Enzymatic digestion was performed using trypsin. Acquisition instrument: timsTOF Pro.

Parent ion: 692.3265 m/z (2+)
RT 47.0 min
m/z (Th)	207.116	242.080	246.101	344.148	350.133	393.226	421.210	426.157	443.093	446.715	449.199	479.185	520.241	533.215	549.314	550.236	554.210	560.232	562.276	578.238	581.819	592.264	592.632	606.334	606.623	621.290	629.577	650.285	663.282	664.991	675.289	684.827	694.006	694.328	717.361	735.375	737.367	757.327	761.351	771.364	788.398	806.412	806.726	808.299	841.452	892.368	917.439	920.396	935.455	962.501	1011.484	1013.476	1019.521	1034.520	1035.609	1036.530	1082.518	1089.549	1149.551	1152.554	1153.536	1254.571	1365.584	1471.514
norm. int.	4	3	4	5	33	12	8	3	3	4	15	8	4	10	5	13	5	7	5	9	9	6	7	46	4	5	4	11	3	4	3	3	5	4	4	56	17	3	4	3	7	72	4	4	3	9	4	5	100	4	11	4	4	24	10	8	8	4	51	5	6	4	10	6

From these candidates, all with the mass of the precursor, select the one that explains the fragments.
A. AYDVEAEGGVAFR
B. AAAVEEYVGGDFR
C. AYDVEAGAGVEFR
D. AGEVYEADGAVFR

Answer: A (AYDVEAEGGVAFR). b and y ions matched: 12 for A, 1 for B, 8 for C and 4 for D.

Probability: 0.99
Labelled peaks:
y9: 935.455
y8: 806.412
y7: 735.375
y11: 1149.551
y6: 606.334
b3: 350.133
y10: 1034.520
b4: 449.199
y3: 393.226
b5: 578.238
b9: 892.368
a4: 421.210
y8-H2O: 788.398
b5-H2O: 560.232
y5: 549.314
a2: 207.116
y9-H2O: 917.439
y7-H2O: 717.361